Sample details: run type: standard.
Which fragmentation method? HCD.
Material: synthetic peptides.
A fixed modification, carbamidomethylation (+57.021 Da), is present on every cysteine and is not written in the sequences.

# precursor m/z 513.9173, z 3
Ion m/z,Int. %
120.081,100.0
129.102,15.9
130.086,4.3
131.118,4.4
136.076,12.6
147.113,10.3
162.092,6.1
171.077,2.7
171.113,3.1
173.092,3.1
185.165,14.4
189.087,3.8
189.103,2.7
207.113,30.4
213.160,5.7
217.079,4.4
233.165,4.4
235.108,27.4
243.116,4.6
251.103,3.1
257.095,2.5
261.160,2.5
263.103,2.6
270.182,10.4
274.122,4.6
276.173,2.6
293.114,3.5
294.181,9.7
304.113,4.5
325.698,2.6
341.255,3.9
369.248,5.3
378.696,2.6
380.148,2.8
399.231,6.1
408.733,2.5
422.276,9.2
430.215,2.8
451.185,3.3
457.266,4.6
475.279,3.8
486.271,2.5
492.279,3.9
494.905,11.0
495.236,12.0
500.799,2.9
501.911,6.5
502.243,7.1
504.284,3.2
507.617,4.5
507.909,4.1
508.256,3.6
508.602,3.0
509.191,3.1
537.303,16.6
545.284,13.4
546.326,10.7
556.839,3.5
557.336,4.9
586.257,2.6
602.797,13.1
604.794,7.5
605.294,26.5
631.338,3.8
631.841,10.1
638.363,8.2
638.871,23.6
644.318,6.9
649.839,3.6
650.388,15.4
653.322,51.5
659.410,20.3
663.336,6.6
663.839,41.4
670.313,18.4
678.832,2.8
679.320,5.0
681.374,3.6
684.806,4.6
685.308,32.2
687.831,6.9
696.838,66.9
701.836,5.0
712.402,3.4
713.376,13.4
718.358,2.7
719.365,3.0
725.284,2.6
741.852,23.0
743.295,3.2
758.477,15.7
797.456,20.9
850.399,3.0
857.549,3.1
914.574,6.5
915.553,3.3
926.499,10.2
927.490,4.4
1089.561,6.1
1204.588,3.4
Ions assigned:
| m/z | ion |
|---|---|
| 147.113 | y1 |
| 294.181 | y2 |
| 422.276 | y3 |
| 537.303 | y4 |
| 650.388 | y5 |
| 325.698 | y5²⁺ |
| 797.456 | y6 |
| 399.231 | y6²⁺ |
| 926.499 | y7 |
| 1089.561 | y8 |
| 545.284 | y8²⁺ |
| 1204.588 | y9 |
| 602.797 | y9²⁺ |
| 653.322 | y10²⁺ |
| 696.838 | y11²⁺ |
| 235.108 | b2 |
| 451.185 | b4 |
| 743.295 | b6 |
| 129.102 | y1-H2O |
| 130.086 | y1-NH3 |
| 276.173 | y2-H2O |
| 644.318 | y10-H2O²⁺ |
| 687.831 | y11-H2O²⁺ |
| 725.284 | b6-H2O |
| 207.113 | a2 |
| 507.909 | precursor-H2O³⁺ |
| 171.077 | internal ST-H2O |
| 189.087 | internal ST |
| 233.165 | internal FL-CO |
| 261.160 | internal FL |
| 293.114 | internal YE |
| 304.113 | internal STD |
| 380.148 | internal TDY |
| 504.284 | internal FLDK |
| 509.191 | internal TDYE |
| 120.081 | immonium F |
| 136.076 | immonium Y |
Potential peptides:
  FSTDYEFLDKFK (prob. 0.99)
Modifications: none
Chemical formula: C74H102N14O22
Calculated monoisotopic mass: 1538.7293 Da
Share of listed intensity explained: 51%
Backbone bonds with an ion: 11 of 11
Measured neutral mass: 1538.730 Da